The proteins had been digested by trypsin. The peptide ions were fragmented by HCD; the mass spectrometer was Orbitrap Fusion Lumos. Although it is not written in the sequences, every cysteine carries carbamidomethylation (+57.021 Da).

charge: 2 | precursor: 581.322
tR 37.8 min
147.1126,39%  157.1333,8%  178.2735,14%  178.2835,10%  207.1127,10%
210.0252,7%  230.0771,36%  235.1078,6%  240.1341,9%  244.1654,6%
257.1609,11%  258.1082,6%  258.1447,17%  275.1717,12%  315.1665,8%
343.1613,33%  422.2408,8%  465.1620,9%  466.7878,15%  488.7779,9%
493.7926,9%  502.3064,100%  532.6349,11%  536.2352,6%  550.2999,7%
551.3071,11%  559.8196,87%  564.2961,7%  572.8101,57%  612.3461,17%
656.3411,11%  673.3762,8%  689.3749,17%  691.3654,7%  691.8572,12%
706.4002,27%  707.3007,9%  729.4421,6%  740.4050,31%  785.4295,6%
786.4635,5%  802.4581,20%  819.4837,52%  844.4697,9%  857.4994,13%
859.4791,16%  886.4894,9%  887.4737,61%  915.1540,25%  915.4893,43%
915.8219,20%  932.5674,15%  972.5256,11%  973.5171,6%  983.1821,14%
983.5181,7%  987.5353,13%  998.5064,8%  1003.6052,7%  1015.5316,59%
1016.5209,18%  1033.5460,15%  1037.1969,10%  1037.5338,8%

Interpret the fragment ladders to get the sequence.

Taking the precursor at m/z 581.322 with its charge of 2+, we get a neutral mass of 1160.629 Da.

y ladder as read from the C-terminus, with water plus a proton (19.018) as the base:
y1 147.1126: +128.0948 = K
y2 275.1717: +128.0591 = Q
y3 422.2408: +147.0691 = F
y4 550.2999: +128.0591 = Q
y5 706.4002: +156.1003 = R
y6 819.4837: +113.0835 = L/I
y7 932.5674: +113.0837 = L/I
y8 1003.6052: +71.0378 = A
From the last y ion up to MH+: 158.03 = D with the terminal +43.01

Reading the b ions from the N-terminus, with a proton (1.007) as the start:
b2 230.0771: +229.0698 = a gap, perhaps D + N
b3 343.1613: +113.0842 = L/I
b5 612.3461: +269.1848 = a gap, perhaps L/I + R
b6 740.4050: +128.0589 = Q
b7 887.4737: +147.0687 = F
b8 1015.5316: +128.0579 = Q
MH+ minus water minus the last b ion: 128.09 = K

The peptide that matches is [Carbamyl]-DALLRQFQK, with a calculated mass of 1160.630 Da. The masses do not tell L from I, so that choice is not read from the ladders.

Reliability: high, 90%
Assignments: 147.1126 (y1+), 230.0771 (b2+), 257.1609 (y2-H2O+), 258.1447 (y2-NH3+), 275.1717 (y2+), 315.1665 (a3+), 343.1613 (b3+), 422.2408 (y3+), 466.7878 (y7++), 493.7926 (y8-NH3++), 502.3064 (y8++), 550.2999 (y4+), 572.8101 (parent-NH3++), 612.3461 (b5+), 689.3749 (y5-NH3+), 706.4002 (y5+), 740.4050 (b6+), 802.4581 (y6-NH3+), 819.4837 (y6+), 859.4791 (a7+), 887.4737 (b7+), 932.5674 (y7+), 987.5353 (a8+), 998.5064 (b8-NH3+), 1003.6052 (y8+), 1015.5316 (b8+)